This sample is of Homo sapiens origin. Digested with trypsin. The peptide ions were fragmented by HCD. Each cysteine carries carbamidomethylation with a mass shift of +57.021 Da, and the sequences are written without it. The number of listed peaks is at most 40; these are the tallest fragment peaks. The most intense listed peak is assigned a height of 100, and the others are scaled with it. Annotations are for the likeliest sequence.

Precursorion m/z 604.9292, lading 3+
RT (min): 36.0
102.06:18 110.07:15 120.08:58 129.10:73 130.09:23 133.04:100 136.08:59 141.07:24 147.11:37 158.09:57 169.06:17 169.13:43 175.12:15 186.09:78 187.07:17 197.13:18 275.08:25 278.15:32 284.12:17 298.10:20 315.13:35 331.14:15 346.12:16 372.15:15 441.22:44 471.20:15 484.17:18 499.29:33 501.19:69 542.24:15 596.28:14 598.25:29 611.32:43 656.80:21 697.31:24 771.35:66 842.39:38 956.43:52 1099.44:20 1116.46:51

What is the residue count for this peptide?
It has 16 residues.

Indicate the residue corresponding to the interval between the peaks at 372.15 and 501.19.
Observed 129.04, residue mass 129.04, matched to glutamate (E).

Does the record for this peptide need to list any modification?
None to report.

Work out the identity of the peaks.
102.06	imm E
129.10	y1-H2O
130.09	y1-NH3
133.04	imm C(cam)
136.08	imm Y
147.11	y1
158.09	a2
169.06	b2-NH3
169.13	internal PV-CO
186.09	b2
187.07	internal EG
197.13	internal PV
275.08	internal CN
278.15	y2
284.12	internal GEP
298.10	b3-NH3
315.13	b3
331.14	internal CGL
346.12	internal CNA
372.15	b4
441.22	y3
471.20	internal PVCN
484.17	b5-NH3
501.19	b5
542.24	internal PVCNA
598.25	b6
611.32	y5
656.80	y11²⁺
697.31	b7
771.35	y6
842.39	y7
956.43	y8
1099.44	y9-NH3
1116.46	y9

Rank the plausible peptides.
NAEGEPVCNACGLYMK
Probability: 99%
Other contenders: none close

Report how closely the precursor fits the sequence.
m/z calculated: 604.9286. Resulting error: +0.9 ppm.

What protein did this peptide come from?
Transcription factor GATA-4 (GATA4, P43694), residues 285 to 300; number of other genes with the same peptide: 1.

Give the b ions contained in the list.
b2, b3, b4, b5, b6 and b7.